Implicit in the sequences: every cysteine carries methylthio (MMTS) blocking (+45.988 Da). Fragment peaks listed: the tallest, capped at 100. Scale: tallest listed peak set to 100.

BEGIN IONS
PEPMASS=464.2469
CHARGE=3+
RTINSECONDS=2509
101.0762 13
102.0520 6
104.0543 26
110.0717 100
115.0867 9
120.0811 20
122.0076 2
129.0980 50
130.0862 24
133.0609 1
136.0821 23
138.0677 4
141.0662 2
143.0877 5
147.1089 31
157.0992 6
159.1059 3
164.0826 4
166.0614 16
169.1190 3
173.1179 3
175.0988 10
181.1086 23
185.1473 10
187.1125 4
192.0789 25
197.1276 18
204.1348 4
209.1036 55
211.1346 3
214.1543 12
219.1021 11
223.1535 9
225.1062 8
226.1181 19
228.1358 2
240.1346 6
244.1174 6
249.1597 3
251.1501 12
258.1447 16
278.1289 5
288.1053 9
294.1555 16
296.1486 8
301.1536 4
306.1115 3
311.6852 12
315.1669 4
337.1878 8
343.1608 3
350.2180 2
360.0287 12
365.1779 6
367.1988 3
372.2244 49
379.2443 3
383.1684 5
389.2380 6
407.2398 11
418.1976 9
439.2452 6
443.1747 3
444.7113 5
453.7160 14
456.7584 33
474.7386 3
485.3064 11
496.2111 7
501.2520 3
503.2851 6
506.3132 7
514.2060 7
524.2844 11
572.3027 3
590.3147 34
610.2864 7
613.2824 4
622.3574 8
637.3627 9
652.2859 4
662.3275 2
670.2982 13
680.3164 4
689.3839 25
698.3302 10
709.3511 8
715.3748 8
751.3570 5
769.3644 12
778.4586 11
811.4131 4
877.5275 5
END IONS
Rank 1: AHSSMVGVHLPQK
Conf.: secure
Modified residues: none
Calculated monoisotopic mass: 1389.7187 Da
Precursor mass error: +0.1 ppm
Share of listed intensity explained: 41%
Cleavages seen: 8 of 12
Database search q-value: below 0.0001
Observed mass: 1389.719 Da
Order taken from the database: A1-H2, P11-K13
Explained peaks: 110.0717 immonium H | 209.1036 b2 | 372.2244 y3 | 104.0543 immonium M | 130.0862 y1-NH3 | 181.1086 a2 | 294.1555 internal GVH | 258.1447 y2-NH3 | 453.7160 b9²⁺ | 670.2982 b7 | 769.3644 b8 | 311.6852 y5²⁺ | 778.4586 y7 | 407.2398 internal GVHL | 485.3064 y4 | 514.2060 b5 | 877.5275 y8 | 383.1684 b4 | 444.7113 b9-H2O²⁺ | 278.1289 b3-H2O | 751.3570 b8-H2O | 652.2859 b7-H2O | 613.2824 b6 | 443.1747 internal HSSM | 306.1115 internal SSM | 501.2520 b10-H2O²⁺ | 350.2180 internal VHL

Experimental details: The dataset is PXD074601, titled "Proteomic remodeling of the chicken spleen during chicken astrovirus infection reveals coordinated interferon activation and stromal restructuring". Source organism: Gallus gallus. The digesting enzyme was trypsin. Acquisition instrument: Q Exactive.